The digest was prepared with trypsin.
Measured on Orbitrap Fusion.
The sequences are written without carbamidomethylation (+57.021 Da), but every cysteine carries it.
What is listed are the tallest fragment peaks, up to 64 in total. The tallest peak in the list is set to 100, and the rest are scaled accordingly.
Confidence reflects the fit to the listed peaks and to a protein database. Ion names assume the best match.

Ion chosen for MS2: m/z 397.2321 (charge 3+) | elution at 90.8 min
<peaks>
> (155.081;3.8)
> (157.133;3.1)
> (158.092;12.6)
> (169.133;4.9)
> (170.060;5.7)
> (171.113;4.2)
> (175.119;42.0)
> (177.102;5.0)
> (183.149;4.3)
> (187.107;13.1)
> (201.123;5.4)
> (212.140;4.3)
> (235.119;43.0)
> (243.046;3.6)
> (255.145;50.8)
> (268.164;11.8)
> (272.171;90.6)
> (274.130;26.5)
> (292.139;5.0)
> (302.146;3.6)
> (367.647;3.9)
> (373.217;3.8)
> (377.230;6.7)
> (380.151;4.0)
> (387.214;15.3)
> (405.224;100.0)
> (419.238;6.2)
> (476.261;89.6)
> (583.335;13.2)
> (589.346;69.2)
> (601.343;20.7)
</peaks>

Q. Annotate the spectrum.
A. {"175.12": "y1 +R", "272.17": "y2 +P", "419.24": "y3 +F", "476.26": "y4 +G", "589.35": "y5 +I", "235.12": "b2 +HP", "292.14": "b3 +G", "405.22": "b4 +I", "601.34": "b6 +PV", "158.09": "y1-NH3", "255.15": "y2-NH3", "274.13": "b3-H2O", "387.21": "b4-H2O", "583.34": "b6-H2O", "377.23": "b8-H2O^2+", "155.08": "internal PG", "171.11": "internal GI", "268.16": "internal PGI"}

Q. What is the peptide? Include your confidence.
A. {"HPGIPVIGFPR": 0.99}